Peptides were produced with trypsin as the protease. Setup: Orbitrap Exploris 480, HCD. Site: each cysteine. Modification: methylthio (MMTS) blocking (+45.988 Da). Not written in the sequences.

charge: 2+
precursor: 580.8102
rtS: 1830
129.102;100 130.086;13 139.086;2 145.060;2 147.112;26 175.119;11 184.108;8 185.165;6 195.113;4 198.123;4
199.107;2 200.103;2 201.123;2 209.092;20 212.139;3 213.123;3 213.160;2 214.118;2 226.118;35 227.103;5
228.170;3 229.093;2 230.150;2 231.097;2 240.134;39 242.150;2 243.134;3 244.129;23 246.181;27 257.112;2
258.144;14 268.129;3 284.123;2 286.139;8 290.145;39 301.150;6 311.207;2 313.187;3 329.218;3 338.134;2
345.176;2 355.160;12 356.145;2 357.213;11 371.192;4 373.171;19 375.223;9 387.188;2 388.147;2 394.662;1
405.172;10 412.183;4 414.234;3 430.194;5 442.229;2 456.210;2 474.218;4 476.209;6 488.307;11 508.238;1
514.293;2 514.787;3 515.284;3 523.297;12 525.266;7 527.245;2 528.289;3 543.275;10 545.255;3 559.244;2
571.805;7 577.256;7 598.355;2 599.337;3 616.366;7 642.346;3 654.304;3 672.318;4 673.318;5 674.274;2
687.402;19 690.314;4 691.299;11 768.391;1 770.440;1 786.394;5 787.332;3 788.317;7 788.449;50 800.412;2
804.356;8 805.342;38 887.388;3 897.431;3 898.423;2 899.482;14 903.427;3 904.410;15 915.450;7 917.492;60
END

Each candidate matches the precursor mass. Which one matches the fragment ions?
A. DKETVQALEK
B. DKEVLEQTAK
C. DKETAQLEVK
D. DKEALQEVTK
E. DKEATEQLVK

Candidate C, DKETAQLEVK. Per candidate, the matched b and y ions number 8 for A, 6 for B, 15 for C, 6 for D and 10 for E.

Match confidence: high
Peak annotations: {"y1-18": 129.102, "y1-17": 130.086, "y1": 147.112, "internal-AQ": 200.103, "b2-18": 226.118, "b2-17": 227.103, "y2-18": 228.170, "internal-KE-28": 230.150, "internal-ET": 231.097, "internal-KE-18": 240.134, "internal-QL": 242.150, "internal-LE": 243.134, "b2": 244.129, "y2": 246.181, "internal-KE": 258.144, "internal-TAQ": 301.150, "internal-AQL": 313.187, "a3": 345.176, "b3-18": 355.160, "b3-17": 356.145, "y3-18": 357.213, "internal-QLE": 371.192, "b3": 373.171, "y3": 375.223, "internal-TAQL": 414.234, "internal-ETAQ": 430.194, "internal-AQLE": 442.229, "b4-18": 456.210, "b4": 474.218, "y4": 488.307, "y9-18^2": 514.293, "y9-17^2": 514.787, "y9-17^2 13C": 515.284, "y9^2": 523.297, "b5-18": 527.245, "b5": 545.255, "precursor-18^2": 571.805, "y5-18": 598.355, "y5-17": 599.337, "y5": 616.366, "b6": 673.318, "y6": 687.402, "b7-18": 768.391, "y7-18": 770.440, "b7": 786.394, "y7": 788.449, "b8-18": 897.431, "y8-18": 899.482, "y8": 917.492}